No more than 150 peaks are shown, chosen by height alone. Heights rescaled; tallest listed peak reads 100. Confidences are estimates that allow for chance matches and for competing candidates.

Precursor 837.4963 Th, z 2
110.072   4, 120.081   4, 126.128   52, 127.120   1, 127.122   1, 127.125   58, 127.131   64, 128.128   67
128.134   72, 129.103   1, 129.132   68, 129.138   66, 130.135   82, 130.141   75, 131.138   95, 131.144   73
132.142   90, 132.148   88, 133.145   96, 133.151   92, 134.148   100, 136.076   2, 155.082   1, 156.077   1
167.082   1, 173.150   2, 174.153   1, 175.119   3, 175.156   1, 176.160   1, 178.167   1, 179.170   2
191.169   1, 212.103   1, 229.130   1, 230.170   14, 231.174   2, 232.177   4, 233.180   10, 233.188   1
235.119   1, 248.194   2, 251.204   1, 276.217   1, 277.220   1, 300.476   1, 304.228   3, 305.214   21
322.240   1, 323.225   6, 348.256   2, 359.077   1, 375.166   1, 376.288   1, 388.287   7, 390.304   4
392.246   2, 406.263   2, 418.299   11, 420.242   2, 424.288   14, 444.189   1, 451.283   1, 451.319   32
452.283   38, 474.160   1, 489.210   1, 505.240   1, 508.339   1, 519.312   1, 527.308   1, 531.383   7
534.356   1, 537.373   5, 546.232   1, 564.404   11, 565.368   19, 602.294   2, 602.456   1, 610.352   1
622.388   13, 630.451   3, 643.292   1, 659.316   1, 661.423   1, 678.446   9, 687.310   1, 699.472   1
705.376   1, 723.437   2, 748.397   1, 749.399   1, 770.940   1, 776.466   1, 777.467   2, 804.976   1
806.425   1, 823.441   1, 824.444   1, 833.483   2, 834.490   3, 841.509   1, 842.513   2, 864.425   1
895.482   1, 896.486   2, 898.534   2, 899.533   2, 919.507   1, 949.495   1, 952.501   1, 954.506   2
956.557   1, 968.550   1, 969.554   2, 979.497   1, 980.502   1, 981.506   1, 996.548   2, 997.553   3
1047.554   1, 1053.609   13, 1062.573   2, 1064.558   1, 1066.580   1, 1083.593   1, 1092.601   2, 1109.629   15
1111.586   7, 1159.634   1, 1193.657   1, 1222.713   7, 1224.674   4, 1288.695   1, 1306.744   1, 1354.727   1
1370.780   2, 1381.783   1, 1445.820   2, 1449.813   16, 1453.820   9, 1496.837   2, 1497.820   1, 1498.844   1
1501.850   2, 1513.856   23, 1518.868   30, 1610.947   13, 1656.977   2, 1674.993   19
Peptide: [TMTpro]-FLGPGGYNLK[TMTpro]
Reliability: 99%
PTMs: a TMTpro tag on the N-terminus and a TMTpro tag on K10; Precursor error: -1.0 ppm; Backbone bonds with an ion: 8 of 9; From protein: polyribonucleotide nucleotidyltransferase (PNPT1, A0A9F2RDT2)
Identified fragments: 120.081 = immonium F, 126.128 = reporter ion, 127.120 = reporter ion, 127.122 = reporter ion, 127.125 = reporter ion, 127.131 = reporter ion, 128.128 = reporter ion, 128.134 = reporter ion, 129.132 = reporter ion, 129.138 = reporter ion, 130.135 = reporter ion, 130.141 = reporter ion, 131.138 = reporter ion, 131.144 = reporter ion, 132.142 = reporter ion, 132.148 = reporter ion, 133.145 = reporter ion, 133.151 = reporter ion, 134.148 = reporter ion, 136.076 = immonium Y, 212.103 = GPG internal, 305.214 = whole tag, 375.166 = PGGY internal, 424.288 = a1, 451.319 = y1, 452.283 = b1, 489.210 = PGGYN internal, 537.373 = a2, 564.404 = y2, 565.368 = b2, 602.294 = PGGYNL internal, 622.388 = b3, 661.423 = y3-17, 678.446 = y3, 776.466 = b5, 833.483 = b6, 841.509 = y4, 898.534 = y5, 899.533 = y5 isotope, 968.550 = a7, 996.548 = b7, 1109.629 = y8, 1222.713 = y9

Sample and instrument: The specimen is from Python bivittatus. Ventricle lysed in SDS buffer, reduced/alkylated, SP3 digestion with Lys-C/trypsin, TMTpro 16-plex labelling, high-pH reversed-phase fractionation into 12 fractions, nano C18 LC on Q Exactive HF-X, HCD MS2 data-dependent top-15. Peptides were generated by digestion with trypsin. Instrument | Q Exactive HF-X. Fragment peaks have been charge-reduced to 1+ wherever their charge could be determined.